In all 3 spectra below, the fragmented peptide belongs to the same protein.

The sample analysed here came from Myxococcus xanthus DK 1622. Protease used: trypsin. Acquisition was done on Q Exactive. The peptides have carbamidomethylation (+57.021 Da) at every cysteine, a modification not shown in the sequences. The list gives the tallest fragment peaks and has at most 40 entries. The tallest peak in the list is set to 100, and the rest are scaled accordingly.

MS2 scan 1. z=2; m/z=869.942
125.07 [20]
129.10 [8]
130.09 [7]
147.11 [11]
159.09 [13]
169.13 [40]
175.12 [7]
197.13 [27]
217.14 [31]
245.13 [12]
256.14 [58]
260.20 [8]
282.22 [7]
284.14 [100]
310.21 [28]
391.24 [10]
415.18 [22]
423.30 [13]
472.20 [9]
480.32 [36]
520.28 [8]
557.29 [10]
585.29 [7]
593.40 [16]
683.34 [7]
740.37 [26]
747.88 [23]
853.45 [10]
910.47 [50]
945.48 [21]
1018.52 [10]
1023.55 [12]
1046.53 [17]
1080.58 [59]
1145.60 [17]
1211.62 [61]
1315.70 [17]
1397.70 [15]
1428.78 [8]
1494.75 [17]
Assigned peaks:
mz,ion
284.14,internal-PW
1211.62,y11
1080.58,y10
256.14,internal-PW-CO
910.47,y8
217.14,a2
740.37,y6
747.88,y13^2
415.18,internal-MPW
1494.75,y13
1397.70,y12
159.09,W immonium
1023.55,y9
245.13,b2
147.11,y1
853.45,y7
391.24,y3
472.20,internal-PWMG
260.20,y2
129.10,y1-H2O
520.28,y4
585.29,internal-PWMGL
683.34,y5
130.09,y1-NH3
ID: LMPWMGLGIGYEMLK
Probability correct: 0.99

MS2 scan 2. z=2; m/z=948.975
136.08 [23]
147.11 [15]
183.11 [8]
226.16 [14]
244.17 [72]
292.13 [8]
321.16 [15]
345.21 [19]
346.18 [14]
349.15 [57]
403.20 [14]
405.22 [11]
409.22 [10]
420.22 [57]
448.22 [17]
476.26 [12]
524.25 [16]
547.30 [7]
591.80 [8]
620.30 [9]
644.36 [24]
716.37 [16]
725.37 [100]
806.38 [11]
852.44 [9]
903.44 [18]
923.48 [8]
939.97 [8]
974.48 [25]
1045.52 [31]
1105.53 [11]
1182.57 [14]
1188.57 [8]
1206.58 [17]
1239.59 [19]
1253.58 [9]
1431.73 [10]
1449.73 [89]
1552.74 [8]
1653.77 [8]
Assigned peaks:
mz,ion
725.37,y15^2
1449.73,y15
244.17,y2
420.22,a5
349.15,b4
1045.52,y11
974.48,y10
644.36,y6
136.08,Y immonium
1239.59,y13
345.21,y3
903.44,y9
448.22,b5
716.37,y15-H2O^2
147.11,y1
321.16,a4
1182.57,y12
226.16,y2-H2O
476.26,internal-PLGHA
405.22,internal-PLGH
1431.73,y15-H2O
620.30,y13^2
852.44,b9
1253.58,b14
292.13,b3
923.48,b10
1653.77,b18
1552.74,b17
591.80,y12^2
939.97,parent-H2O^2
547.30,internal-PLGHAA
ID: AGYGVPLGHAAGSDLGETPK
Probability correct: 0.99

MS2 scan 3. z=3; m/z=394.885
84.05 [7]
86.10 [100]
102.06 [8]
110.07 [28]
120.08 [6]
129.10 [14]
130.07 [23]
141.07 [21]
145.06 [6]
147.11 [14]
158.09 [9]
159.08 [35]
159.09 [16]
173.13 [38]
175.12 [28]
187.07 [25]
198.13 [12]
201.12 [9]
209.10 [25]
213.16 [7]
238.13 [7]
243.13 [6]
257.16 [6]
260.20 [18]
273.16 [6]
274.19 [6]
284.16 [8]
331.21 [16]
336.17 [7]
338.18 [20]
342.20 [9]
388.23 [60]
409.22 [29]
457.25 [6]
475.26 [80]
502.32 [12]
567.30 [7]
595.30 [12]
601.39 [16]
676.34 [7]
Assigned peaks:
mz,ion
86.10,L/I immonium
475.26,y5
388.23,y4
173.13,a2
409.22,b4
175.12,y1
110.07,H immonium
209.10,internal-HA
338.18,b3
331.21,y3
159.09,W immonium
595.30,b5
158.09,y1-NH3
201.12,b2
567.30,a5
238.13,y5^2
145.06,internal-SG
274.19,y2
257.16,y2-NH3
457.25,y5-H2O
ID: TVHAWLSGGVR
Probability correct: 0.99

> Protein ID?
Outer membrane protein beta-barrel domain-containing protein (MXAN_7317, Q1CVZ3).

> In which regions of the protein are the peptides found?
AGYGVPLGHAAGSDLGETPK (42-61), LMPWMGLGIGYEMLK (128-142), TVHAWLSGGVR (223-233).

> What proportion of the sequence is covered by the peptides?
The peptides cover 46 of the 238 residues, i.e. 19%.